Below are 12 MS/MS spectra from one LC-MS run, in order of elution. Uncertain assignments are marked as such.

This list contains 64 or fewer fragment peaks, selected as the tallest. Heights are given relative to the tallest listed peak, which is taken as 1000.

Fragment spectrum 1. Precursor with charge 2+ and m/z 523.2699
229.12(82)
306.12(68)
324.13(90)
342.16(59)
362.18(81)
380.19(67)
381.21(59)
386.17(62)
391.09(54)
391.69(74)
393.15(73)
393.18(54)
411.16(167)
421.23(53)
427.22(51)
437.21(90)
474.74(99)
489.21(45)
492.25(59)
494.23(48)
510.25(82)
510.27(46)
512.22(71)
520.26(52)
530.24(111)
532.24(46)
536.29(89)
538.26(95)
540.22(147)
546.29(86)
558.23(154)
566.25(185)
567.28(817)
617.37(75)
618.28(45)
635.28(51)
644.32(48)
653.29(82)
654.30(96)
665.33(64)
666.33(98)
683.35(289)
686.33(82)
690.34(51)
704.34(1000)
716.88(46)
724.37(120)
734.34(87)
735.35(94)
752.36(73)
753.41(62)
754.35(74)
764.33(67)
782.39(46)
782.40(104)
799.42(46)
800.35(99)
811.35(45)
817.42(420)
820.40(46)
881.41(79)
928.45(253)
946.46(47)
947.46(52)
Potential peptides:
- VELHGESFK: 99%
Stretches of unproven order: F8-K9
Matched peaks:
229.12(82) b2
306.12(68) internal HGE-H2O
324.13(90) internal HGE
342.16(59) ?
362.18(81) ?
380.19(67) ?
381.21(59) y3
386.17(62) ?
391.09(54) ?
391.69(74) ?
393.15(73) ?
393.18(54) ?
411.16(167) ?
421.23(53) ?
427.22(51) ?
437.21(90) ?
474.74(99) ?
489.21(45) ?
492.25(59) y4-H2O
494.23(48) ?
510.25(82) y4
510.27(46) ?
512.22(71) ?
520.26(52) ?
530.24(111) ?
532.24(46) ?
536.29(89) b5
538.26(95) ?
540.22(147) ?
546.29(86) ?
558.23(154) ?
566.25(185) ?
567.28(817) y5
617.37(75) ?
618.28(45) ?
635.28(51) ?
644.32(48) ?
653.29(82) ?
654.30(96) ?
665.33(64) b6
666.33(98) ?
683.35(289) ?
686.33(82) y6-H2O
690.34(51) ?
704.34(1000) y6
716.88(46) ?
724.37(120) ?
734.34(87) b7-H2O
735.35(94) ?
752.36(73) b7
753.41(62) ?
754.35(74) ?
764.33(67) ?
782.39(46) ?
782.40(104) ?
799.42(46) y7-H2O
800.35(99) ?
811.35(45) ?
817.42(420) y7
820.40(46) ?
881.41(79) b8-H2O
928.45(253) y8-H2O
946.46(47) y8
947.46(52) y8 13C

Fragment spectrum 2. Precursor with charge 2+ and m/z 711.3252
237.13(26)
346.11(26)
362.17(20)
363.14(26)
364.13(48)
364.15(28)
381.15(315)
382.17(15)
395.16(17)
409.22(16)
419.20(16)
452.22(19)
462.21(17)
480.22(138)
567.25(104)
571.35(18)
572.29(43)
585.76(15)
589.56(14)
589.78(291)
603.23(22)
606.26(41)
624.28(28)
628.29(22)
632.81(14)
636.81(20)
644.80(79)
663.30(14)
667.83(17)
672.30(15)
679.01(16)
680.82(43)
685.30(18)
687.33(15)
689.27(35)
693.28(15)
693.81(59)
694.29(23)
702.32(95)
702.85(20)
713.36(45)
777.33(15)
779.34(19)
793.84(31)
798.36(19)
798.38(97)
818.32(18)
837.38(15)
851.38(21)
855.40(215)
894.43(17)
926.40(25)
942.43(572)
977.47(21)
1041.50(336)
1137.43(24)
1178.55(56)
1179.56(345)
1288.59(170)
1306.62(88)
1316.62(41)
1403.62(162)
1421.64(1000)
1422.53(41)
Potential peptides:
- DQHVSGPEYSFR: 99%
Stretches of unproven order: P7-E8, S10-R12
Matched peaks:
237.13(26) internal HV
346.11(26) ?
362.17(20) ?
363.14(26) b3-H2O
364.13(48) b3-NH3
364.15(28) ?
381.15(315) b3
382.17(15) ?
395.16(17) ?
409.22(16) y3
419.20(16) ?
452.22(19) ?
462.21(17) b4-H2O
480.22(138) b4
567.25(104) b5
571.35(18) ?
572.29(43) y4
585.76(15) ?
589.56(14) ?
589.78(291) y10++
603.23(22) ?
606.26(41) b6-H2O
624.28(28) b6
628.29(22) ?
632.81(14) ?
636.81(20) ?
644.80(79) y11-H2O++
663.30(14) ?
667.83(17) ?
672.30(15) ?
679.01(16) ?
680.82(43) ?
685.30(18) ?
687.33(15) ?
689.27(35) ?
693.28(15) ?
693.81(59) ?
694.29(23) ?
702.32(95) prec-H2O++
702.85(20) ?
713.36(45) ?
777.33(15) ?
779.34(19) ?
793.84(31) ?
798.36(19) ?
798.38(97) y6
818.32(18) ?
837.38(15) ?
851.38(21) ?
855.40(215) y7
894.43(17) ?
926.40(25) ?
942.43(572) y8
977.47(21) ?
1041.50(336) y9
1137.43(24) ?
1178.55(56) y10
1179.56(345) ?
1288.59(170) ?
1306.62(88) y11
1316.62(41) ?
1403.62(162) ?
1421.64(1000) prec
1422.53(41) ?

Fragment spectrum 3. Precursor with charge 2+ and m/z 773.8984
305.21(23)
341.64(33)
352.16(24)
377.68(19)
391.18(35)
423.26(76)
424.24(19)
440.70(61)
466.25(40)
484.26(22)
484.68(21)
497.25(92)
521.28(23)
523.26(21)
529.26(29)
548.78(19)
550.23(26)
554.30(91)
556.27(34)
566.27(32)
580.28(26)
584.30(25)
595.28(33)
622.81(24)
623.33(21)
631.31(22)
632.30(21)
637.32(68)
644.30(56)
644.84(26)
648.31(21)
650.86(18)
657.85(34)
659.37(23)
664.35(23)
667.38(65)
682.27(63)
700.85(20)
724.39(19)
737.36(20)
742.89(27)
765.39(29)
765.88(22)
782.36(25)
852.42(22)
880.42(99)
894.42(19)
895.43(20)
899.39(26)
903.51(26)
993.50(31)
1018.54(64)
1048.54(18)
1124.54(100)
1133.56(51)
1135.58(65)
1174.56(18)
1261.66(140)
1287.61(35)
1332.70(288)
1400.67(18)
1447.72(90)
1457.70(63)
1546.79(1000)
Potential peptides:
- VDAKDDHVIMYLK: 99%
Stretches of unproven order: none
Matched peaks:
305.21(23) ?
341.64(33) ?
352.16(24) internal DHV
377.68(19) ?
391.18(35) b7++
423.26(76) y3
424.24(19) ?
440.70(61) b8++
466.25(40) ?
484.26(22) ?
484.68(21) ?
497.25(92) b9++
521.28(23) internal IMYL
523.26(21) ?
529.26(29) b5
548.78(19) ?
550.23(26) ?
554.30(91) y4
556.27(34) ?
566.27(32) ?
580.28(26) ?
584.30(25) ?
595.28(33) ?
622.81(24) ?
623.33(21) ?
631.31(22) ?
632.30(21) ?
637.32(68) ?
644.30(56) b6
644.84(26) ?
648.31(21) ?
650.86(18) ?
657.85(34) y11-H2O++
659.37(23) ?
664.35(23) ?
667.38(65) y5
682.27(63) ?
700.85(20) b12++
724.39(19) ?
737.36(20) ?
742.89(27) ?
765.39(29) prec-NH3++
765.88(22) ?
782.36(25) ?
852.42(22) a8
880.42(99) b8
894.42(19) ?
895.43(20) ?
899.39(26) ?
903.51(26) y7
993.50(31) b9
1018.54(64) y8
1048.54(18) ?
1124.54(100) b10
1133.56(51) y9
1135.58(65) ?
1174.56(18) ?
1261.66(140) y10
1287.61(35) b11
1332.70(288) y11
1400.67(18) b12
1447.72(90) y12
1457.70(63) ?
1546.79(1000) prec

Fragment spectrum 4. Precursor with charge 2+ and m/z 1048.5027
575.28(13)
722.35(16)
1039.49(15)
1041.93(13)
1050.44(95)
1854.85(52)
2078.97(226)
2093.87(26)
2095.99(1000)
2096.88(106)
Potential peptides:
- QLPDGSFKEDSAVGSSGMVGK: 60%
- none of these: 40%
Matched peaks:
575.28(13) ?
722.35(16) y8
1039.49(15) prec-H2O++
1041.93(13) ?
1050.44(95) ?
1854.85(52) y19
2078.97(226) ?
2093.87(26) ?
2095.99(1000) prec
2096.88(106) ?

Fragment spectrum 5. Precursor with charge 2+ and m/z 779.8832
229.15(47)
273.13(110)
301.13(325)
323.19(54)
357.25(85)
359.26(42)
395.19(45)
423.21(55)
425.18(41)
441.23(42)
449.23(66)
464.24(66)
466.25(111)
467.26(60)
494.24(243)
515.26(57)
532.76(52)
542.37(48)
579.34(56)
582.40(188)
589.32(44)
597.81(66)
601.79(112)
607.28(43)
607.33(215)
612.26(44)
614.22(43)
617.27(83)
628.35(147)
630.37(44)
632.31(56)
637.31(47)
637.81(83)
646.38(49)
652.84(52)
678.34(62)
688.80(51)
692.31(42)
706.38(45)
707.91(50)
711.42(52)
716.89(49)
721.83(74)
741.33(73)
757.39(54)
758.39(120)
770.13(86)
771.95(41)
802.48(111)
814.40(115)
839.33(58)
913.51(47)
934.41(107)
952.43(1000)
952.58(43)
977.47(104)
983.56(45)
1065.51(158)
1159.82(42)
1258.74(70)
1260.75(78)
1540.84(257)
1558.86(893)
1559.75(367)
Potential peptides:
- VWAHLPNC[Carbamidomethyl]TSAFR: 90%
Stretches of unproven order: V1-W2, P6-N7, C8-R13
Matched peaks:
229.15(47) ?
273.13(110) ?
301.13(325) ?
323.19(54) ?
357.25(85) ?
359.26(42) ?
395.19(45) ?
423.21(55) ?
425.18(41) ?
441.23(42) ?
449.23(66) ?
464.24(66) ?
466.25(111) a4
467.26(60) ?
494.24(243) b4
515.26(57) ?
532.76(52) ?
542.37(48) ?
579.34(56) ?
582.40(188) ?
589.32(44) b5-H2O
597.81(66) ?
601.79(112) y10++
607.28(43) ?
607.33(215) b5
612.26(44) ?
614.22(43) ?
617.27(83) ?
628.35(147) ?
630.37(44) ?
632.31(56) ?
637.31(47) y11++
637.81(83) ?
646.38(49) ?
652.84(52) ?
678.34(62) ?
688.80(51) ?
692.31(42) ?
706.38(45) ?
707.91(50) ?
711.42(52) ?
716.89(49) ?
721.83(74) y12-NH3++
741.33(73) y6
757.39(54) ?
758.39(120) ?
770.13(86) ?
771.95(41) ?
802.48(111) ?
814.40(115) ?
839.33(58) ?
913.51(47) ?
934.41(107) y8-H2O
952.43(1000) y8
952.58(43) ?
977.47(104) ?
983.56(45) ?
1065.51(158) y9
1159.82(42) ?
1258.74(70) ?
1260.75(78) ?
1540.84(257) ?
1558.86(893) ?
1559.75(367) ?

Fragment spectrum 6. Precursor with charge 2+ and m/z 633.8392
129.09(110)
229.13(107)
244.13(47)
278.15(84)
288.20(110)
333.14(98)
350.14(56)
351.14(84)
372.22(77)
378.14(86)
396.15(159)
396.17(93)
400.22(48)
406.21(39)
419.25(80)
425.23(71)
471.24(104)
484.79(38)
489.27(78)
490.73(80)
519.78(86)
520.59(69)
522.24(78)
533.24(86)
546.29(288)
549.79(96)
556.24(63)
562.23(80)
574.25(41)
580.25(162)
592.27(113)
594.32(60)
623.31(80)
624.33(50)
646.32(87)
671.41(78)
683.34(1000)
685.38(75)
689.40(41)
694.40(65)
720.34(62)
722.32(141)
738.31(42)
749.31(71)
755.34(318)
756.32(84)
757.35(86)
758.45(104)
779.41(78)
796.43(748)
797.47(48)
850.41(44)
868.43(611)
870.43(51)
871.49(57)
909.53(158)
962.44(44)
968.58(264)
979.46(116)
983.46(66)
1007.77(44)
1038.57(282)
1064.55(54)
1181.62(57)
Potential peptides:
- DIEIIHEELR: 99%
Stretches of unproven order: D1-I2, L9-R10
Matched peaks:
129.09(110) ?
229.13(107) ?
244.13(47) ?
278.15(84) ?
288.20(110) y2
333.14(98) ?
350.14(56) ?
351.14(84) ?
372.22(77) ?
378.14(86) ?
396.15(159) internal HEE
396.17(93) ?
400.22(48) y3-NH3
406.21(39) ?
419.25(80) ?
425.23(71) ?
471.24(104) b4
484.79(38) ?
489.27(78) ?
490.73(80) ?
519.78(86) y8++
520.59(69) ?
522.24(78) ?
533.24(86) ?
546.29(288) y4
549.79(96) ?
556.24(63) ?
562.23(80) ?
574.25(41) ?
580.25(162) ?
592.27(113) ?
594.32(60) ?
623.31(80) ?
624.33(50) ?
646.32(87) ?
671.41(78) ?
683.34(1000) y5
685.38(75) ?
689.40(41) ?
694.40(65) ?
720.34(62) ?
722.32(141) ?
738.31(42) ?
749.31(71) ?
755.34(318) ?
756.32(84) ?
757.35(86) ?
758.45(104) ?
779.41(78) y6-NH3
796.43(748) y6
797.47(48) ?
850.41(44) ?
868.43(611) ?
870.43(51) ?
871.49(57) ?
909.53(158) y7
962.44(44) ?
968.58(264) ?
979.46(116) b8
983.46(66) ?
1007.77(44) ?
1038.57(282) y8
1064.55(54) ?
1181.62(57) ?

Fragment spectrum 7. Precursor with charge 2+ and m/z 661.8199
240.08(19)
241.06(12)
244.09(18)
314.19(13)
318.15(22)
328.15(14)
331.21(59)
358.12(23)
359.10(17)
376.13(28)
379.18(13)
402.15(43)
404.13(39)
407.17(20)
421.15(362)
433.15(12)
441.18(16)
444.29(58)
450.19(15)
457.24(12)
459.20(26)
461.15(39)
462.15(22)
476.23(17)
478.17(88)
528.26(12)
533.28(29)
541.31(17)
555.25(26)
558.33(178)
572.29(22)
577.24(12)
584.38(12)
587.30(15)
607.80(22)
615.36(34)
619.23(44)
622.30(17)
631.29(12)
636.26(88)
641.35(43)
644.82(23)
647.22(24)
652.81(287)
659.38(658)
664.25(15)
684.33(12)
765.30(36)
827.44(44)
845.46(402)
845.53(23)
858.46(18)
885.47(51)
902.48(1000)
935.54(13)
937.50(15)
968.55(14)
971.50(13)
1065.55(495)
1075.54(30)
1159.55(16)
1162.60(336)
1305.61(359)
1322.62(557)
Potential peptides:
- C[Carbamidomethyl]PYGWTNLGVR: 99%
Stretches of unproven order: G9-R11
Matched peaks:
240.08(19) b2-H2O
241.06(12) ?
244.09(18) ?
314.19(13) ?
318.15(22) internal PYG
328.15(14) ?
331.21(59) y3
358.12(23) ?
359.10(17) ?
376.13(28) ?
379.18(13) ?
402.15(43) ?
404.13(39) ?
407.17(20) internal YGW
421.15(362) b3
433.15(12) ?
441.18(16) ?
444.29(58) y4
450.19(15) ?
457.24(12) ?
459.20(26) internal GWTN
461.15(39) ?
462.15(22) ?
476.23(17) ?
478.17(88) b4
528.26(12) ?
533.28(29) y9++
541.31(17) y5-NH3
555.25(26) ?
558.33(178) y5
572.29(22) ?
577.24(12) ?
584.38(12) ?
587.30(15) ?
607.80(22) ?
615.36(34) ?
619.23(44) ?
622.30(17) ?
631.29(12) ?
636.26(88) a5
641.35(43) ?
644.82(23) ?
647.22(24) ?
652.81(287) prec-H2O++
659.38(658) y6
664.25(15) b5
684.33(12) ?
765.30(36) b6
827.44(44) y7-H2O
845.46(402) y7
845.53(23) ?
858.46(18) ?
885.47(51) y8-NH3
902.48(1000) y8
935.54(13) ?
937.50(15) ?
968.55(14) ?
971.50(13) ?
1065.55(495) y9
1075.54(30) ?
1159.55(16) ?
1162.60(336) y10
1305.61(359) ?
1322.62(557) prec

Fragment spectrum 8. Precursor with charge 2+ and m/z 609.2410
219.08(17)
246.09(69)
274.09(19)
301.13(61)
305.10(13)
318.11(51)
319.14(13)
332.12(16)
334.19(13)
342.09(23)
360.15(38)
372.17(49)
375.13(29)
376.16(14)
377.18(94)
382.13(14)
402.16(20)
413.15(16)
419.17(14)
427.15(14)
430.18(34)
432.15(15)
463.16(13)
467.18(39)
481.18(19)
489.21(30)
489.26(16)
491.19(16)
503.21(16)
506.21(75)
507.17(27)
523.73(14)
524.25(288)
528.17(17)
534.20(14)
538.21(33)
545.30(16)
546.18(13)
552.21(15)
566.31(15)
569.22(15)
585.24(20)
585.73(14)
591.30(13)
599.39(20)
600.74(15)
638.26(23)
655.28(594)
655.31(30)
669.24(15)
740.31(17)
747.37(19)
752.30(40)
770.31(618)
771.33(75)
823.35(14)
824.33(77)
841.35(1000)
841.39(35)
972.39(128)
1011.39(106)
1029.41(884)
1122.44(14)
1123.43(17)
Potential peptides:
- GMGMADMFSDR: 99%
Stretches of unproven order: G1-M2, S9-R11
Matched peaks:
219.08(17) ?
246.09(69) b3
274.09(19) ?
301.13(61) ?
305.10(13) ?
318.11(51) ?
319.14(13) y5-H2O++
332.12(16) ?
334.19(13) ?
342.09(23) ?
360.15(38) y3-NH3
372.17(49) ?
375.13(29) internal GMAD
376.16(14) ?
377.18(94) y3
382.13(14) ?
402.16(20) ?
413.15(16) ?
419.17(14) ?
427.15(14) ?
430.18(34) ?
432.15(15) ?
463.16(13) ?
467.18(39) ?
481.18(19) ?
489.21(30) ?
489.26(16) ?
491.19(16) ?
503.21(16) ?
506.21(75) ?
507.17(27) ?
523.73(14) ?
524.25(288) y4
528.17(17) ?
534.20(14) ?
538.21(33) ?
545.30(16) ?
546.18(13) ?
552.21(15) ?
566.31(15) ?
569.22(15) ?
585.24(20) ?
585.73(14) ?
591.30(13) ?
599.39(20) ?
600.74(15) ?
638.26(23) y5-NH3
655.28(594) y5
655.31(30) ?
669.24(15) ?
740.31(17) ?
747.37(19) ?
752.30(40) y6-H2O
770.31(618) y6
771.33(75) ?
823.35(14) ?
824.33(77) y7-NH3
841.35(1000) y7
841.39(35) ?
972.39(128) y8
1011.39(106) y9-H2O
1029.41(884) y9
1122.44(14) ?
1123.43(17) ?

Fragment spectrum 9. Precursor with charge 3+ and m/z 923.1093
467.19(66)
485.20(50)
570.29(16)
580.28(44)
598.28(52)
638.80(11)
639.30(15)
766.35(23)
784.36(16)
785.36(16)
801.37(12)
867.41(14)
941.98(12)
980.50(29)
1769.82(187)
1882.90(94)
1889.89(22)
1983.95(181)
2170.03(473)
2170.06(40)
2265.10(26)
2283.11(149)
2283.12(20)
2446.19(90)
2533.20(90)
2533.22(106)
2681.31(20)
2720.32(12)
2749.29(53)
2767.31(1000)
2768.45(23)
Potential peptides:
- SFSYIWTLPASHTPGKDDTNC[Carbamidomethyl]LTR: 90%
Stretches of unproven order: S1-F2, P9-A10, S11-T13, P14-R24
Matched peaks:
467.19(66) b4-H2O
485.20(50) b4
570.29(16) a5
580.28(44) b5-H2O
598.28(52) b5
638.80(11) y11++
639.30(15) ?
766.35(23) b6-H2O
784.36(16) b6
785.36(16) ?
801.37(12) y14++
867.41(14) b7-H2O
941.98(12) ?
980.50(29) b8-H2O
1769.82(187) y16
1882.90(94) y17
1889.89(22) ?
1983.95(181) y18
2170.03(473) y19
2170.06(40) ?
2265.10(26) y20-H2O
2283.11(149) ?
2283.12(20) y20
2446.19(90) y21
2533.20(90) ?
2533.22(106) y22
2681.31(20) ?
2720.32(12) ?
2749.29(53) ?
2767.31(1000) prec
2768.45(23) ?

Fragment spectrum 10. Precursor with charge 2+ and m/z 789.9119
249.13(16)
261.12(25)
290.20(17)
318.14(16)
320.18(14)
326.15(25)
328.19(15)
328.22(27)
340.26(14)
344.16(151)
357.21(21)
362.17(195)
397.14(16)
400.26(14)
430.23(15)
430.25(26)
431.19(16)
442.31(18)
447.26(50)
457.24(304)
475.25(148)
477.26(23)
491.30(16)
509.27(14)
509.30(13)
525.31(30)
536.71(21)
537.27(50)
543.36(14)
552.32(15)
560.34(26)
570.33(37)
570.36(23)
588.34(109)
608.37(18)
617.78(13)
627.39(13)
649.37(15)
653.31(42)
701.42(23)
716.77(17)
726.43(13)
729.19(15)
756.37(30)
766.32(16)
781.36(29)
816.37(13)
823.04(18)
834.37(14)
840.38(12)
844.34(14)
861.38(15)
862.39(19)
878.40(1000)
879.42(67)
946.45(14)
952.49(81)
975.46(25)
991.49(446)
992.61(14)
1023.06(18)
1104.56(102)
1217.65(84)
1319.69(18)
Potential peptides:
- VDFILIRDDM[Oxidation]VAR: 25%
- none of these: 75%
Matched peaks:
249.13(16) ?
261.12(25) ?
290.20(17) ?
318.14(16) ?
320.18(14) ?
326.15(25) ?
328.19(15) ?
328.22(27) ?
340.26(14) internal ILI
344.16(151) b3-H2O
357.21(21) ?
362.17(195) b3
397.14(16) ?
400.26(14) ?
430.23(15) ?
430.25(26) ?
431.19(16) y7-NH3++
442.31(18) ?
447.26(50) ?
457.24(304) b4-H2O
475.25(148) b4
477.26(23) ?
491.30(16) ?
509.27(14) ?
509.30(13) ?
525.31(30) ?
536.71(21) ?
537.27(50) ?
543.36(14) ?
552.32(15) ?
560.34(26) a5
570.33(37) b5-H2O
570.36(23) ?
588.34(109) b5
608.37(18) ?
617.78(13) ?
627.39(13) ?
649.37(15) ?
653.31(42) ?
701.42(23) b6
716.77(17) ?
726.43(13) ?
729.19(15) ?
756.37(30) ?
766.32(16) ?
781.36(29) ?
816.37(13) ?
823.04(18) ?
834.37(14) ?
840.38(12) ?
844.34(14) ?
861.38(15) y7-NH3
862.39(19) ?
878.40(1000) y7
879.42(67) ?
946.45(14) ?
952.49(81) ?
975.46(25) ?
991.49(446) y8
992.61(14) ?
1023.06(18) ?
1104.56(102) y9
1217.65(84) y10
1319.69(18) ?

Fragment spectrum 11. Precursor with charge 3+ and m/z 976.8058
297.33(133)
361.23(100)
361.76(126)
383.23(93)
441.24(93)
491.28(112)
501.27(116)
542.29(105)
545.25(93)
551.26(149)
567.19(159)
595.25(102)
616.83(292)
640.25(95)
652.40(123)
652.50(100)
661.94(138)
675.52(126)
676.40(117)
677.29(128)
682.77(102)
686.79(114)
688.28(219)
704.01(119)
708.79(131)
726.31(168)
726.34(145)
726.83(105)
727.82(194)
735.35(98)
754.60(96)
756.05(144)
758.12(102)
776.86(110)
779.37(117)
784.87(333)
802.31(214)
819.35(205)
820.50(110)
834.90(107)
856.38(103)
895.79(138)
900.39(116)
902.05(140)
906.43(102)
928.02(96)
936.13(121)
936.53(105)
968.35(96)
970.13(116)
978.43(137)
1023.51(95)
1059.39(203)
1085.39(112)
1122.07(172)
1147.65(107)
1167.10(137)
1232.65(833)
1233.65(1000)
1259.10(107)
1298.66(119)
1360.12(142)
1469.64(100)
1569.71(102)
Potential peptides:
- YC[Carbamidomethyl]VYTDPC[Carbamidomethyl]PITVVQPLLDMATSGLSK: 60%
- none of these: 40%
Matched peaks:
297.33(133) ?
361.23(100) ?
361.76(126) ?
383.23(93) ?
441.24(93) ?
491.28(112) y5
501.27(116) ?
542.29(105) ?
545.25(93) ?
551.26(149) ?
567.19(159) ?
595.25(102) ?
616.83(292) y12++
640.25(95) ?
652.40(123) ?
652.50(100) ?
661.94(138) ?
675.52(126) ?
676.40(117) ?
677.29(128) ?
682.77(102) ?
686.79(114) ?
688.28(219) ?
704.01(119) ?
708.79(131) ?
726.31(168) ?
726.34(145) ?
726.83(105) ?
727.82(194) ?
735.35(98) ?
754.60(96) ?
756.05(144) ?
758.12(102) ?
776.86(110) ?
779.37(117) ?
784.87(333) ?
802.31(214) b6
819.35(205) ?
820.50(110) ?
834.90(107) ?
856.38(103) ?
895.79(138) ?
900.39(116) ?
902.05(140) ?
906.43(102) ?
928.02(96) ?
936.13(121) ?
936.53(105) ?
968.35(96) ?
970.13(116) ?
978.43(137) ?
1023.51(95) ?
1059.39(203) b8
1085.39(112) ?
1122.07(172) ?
1147.65(107) ?
1167.10(137) ?
1232.65(833) y12
1233.65(1000) y12 13C
1259.10(107) ?
1298.66(119) ?
1360.12(142) ?
1469.64(100) b12
1569.71(102) ?

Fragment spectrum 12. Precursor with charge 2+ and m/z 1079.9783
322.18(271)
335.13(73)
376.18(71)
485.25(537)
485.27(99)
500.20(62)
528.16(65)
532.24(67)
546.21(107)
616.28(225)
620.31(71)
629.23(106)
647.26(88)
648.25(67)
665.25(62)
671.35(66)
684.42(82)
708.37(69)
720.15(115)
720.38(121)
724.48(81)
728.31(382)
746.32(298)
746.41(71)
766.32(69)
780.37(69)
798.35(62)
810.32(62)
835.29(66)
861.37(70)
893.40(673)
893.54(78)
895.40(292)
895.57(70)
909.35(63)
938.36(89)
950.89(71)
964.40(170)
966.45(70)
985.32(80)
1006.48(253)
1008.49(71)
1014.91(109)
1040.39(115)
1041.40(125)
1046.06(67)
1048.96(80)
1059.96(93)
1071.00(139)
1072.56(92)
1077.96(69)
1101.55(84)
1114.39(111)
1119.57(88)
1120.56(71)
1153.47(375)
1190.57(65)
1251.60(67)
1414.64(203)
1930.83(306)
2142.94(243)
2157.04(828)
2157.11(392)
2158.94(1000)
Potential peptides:
- DLDSDTVM[Oxidation]M[Oxidation]LINYMYFR: 99%
Stretches of unproven order: D1-L2, D3-D5, N12-Y13, F16-R17
Matched peaks:
322.18(271) y2
335.13(73) ?
376.18(71) ?
485.25(537) y3
485.27(99) ?
500.20(62) ?
528.16(65) ?
532.24(67) ?
546.21(107) b5
616.28(225) y4
620.31(71) ?
629.23(106) b6-H2O
647.26(88) b6
648.25(67) ?
665.25(62) ?
671.35(66) ?
684.42(82) ?
708.37(69) ?
720.15(115) ?
720.38(121) ?
724.48(81) ?
728.31(382) b7-H2O
746.32(298) b7
746.41(71) ?
766.32(69) ?
780.37(69) ?
798.35(62) ?
810.32(62) ?
835.29(66) ?
861.37(70) ?
893.40(673) y6
893.54(78) ?
895.40(292) ?
895.57(70) ?
909.35(63) ?
938.36(89) ?
950.89(71) ?
964.40(170) ?
966.45(70) ?
985.32(80) ?
1006.48(253) y7
1008.49(71) ?
1014.91(109) ?
1040.39(115) b9
1041.40(125) b9 13C
1046.06(67) ?
1048.96(80) ?
1059.96(93) ?
1071.00(139) ?
1072.56(92) ?
1077.96(69) ?
1101.55(84) ?
1114.39(111) ?
1119.57(88) y8
1120.56(71) ?
1153.47(375) b10
1190.57(65) ?
1251.60(67) ?
1414.64(203) ?
1930.83(306) y15
2142.94(243) ?
2157.04(828) ?
2157.11(392) ?
2158.94(1000) prec

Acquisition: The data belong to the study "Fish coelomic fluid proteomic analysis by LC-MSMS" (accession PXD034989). The protease here was trypsin. MS used: timsTOF Pro.